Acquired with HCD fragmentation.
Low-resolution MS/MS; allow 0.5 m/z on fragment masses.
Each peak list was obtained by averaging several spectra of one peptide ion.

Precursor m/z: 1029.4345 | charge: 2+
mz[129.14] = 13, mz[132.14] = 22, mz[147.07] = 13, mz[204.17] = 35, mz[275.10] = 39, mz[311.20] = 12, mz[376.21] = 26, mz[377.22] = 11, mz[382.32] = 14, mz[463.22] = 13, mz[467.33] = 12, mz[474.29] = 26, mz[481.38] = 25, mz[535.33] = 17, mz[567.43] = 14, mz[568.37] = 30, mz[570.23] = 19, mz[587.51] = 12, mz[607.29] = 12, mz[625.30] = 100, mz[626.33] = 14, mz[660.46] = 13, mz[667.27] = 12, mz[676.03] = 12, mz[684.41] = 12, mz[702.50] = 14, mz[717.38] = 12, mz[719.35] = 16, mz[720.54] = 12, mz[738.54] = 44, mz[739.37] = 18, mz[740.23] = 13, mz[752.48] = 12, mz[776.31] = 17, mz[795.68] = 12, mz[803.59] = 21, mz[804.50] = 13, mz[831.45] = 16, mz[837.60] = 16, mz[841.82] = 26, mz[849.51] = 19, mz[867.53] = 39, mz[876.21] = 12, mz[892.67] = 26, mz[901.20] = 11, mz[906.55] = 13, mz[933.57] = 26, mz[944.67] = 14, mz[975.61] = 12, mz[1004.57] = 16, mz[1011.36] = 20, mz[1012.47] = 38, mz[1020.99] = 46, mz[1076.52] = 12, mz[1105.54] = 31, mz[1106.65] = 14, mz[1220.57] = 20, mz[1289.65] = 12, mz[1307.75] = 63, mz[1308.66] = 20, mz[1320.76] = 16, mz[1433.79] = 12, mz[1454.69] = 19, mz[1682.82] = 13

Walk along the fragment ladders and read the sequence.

The precursor at m/z 1029.4345 with charge 2+ has a neutral mass of 2056.854 Da.

The y series goes from the C-terminus, and its starting value is water plus a proton (19.018):
y1 147.07: +128.05 = K/Q
y2 204.17: +57.10 = G
y(n) 481.38: +277.21 = a gap (could be N + Y, in either order)
y(n) 568.37: +86.99 = S
y(n) 625.30: +56.93 = G
y(n) 738.54: +113.24 = L/I
y(n) 867.53: +128.99 = E
y(n) 1004.57: +137.04 = H
y(n) 1105.54: +100.97 = T
y(n) 1220.57: +115.03 = D
y(n) 1307.75: +87.18 = S
y(n) 1454.69: +146.94 = F
y(n) 1682.82: +228.13 = a gap (could be D + L/I, or E + V, or M + P, or N + N, in either order)
From the last y ion to the intact peptide (MH+): 375.04 = a gap (residues unknown)

The b ions, taken from the N-terminus, build up from a proton (1.007):
b2 275.10: +274.09 = maybe H + H
b3 376.21: +101.11 = T

These singly charged ions give only part of the sequence: [274.09 Da]T[228.13 Da]FSDTHELGS[277.21 Da]G(K/Q). L is written for L/I.

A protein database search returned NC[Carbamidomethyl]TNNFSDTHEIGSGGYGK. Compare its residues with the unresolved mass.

Gap 274.09 -> NC[Carbamidomethyl] (274.074)
Gap 228.13 -> NN (228.086)
Gap 277.21 -> GGY (277.106)
Whole peptide: calculated 2056.854 Da, measured 2056.854.

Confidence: 0.99
Peak annotations: 129.14 -> y(1)-H2O | 147.07 -> y(1) | 204.17 -> y(2) | 275.10 -> b(2) | 376.21 -> b(3) | 463.22 -> y(5)-H2O | 481.38 -> y(5) | 568.37 -> y(6) | 607.29 -> y(7)-H2O | 625.30 -> y(7) | 626.33 -> y(7) iso1 | 717.38 -> b(12)^2 | 738.54 -> y(8) | 739.37 -> y(8) iso1 | 849.51 -> y(9)-H2O | 867.53 -> y(9) | 892.67 -> y(17)^2 | 1004.57 -> y(10) | 1105.54 -> y(11) | 1106.65 -> y(11) iso1 | 1220.57 -> y(12) | 1289.65 -> y(13)-H2O | 1307.75 -> y(13) | 1308.66 -> y(13) iso1 | 1454.69 -> y(14) | 1682.82 -> y(16)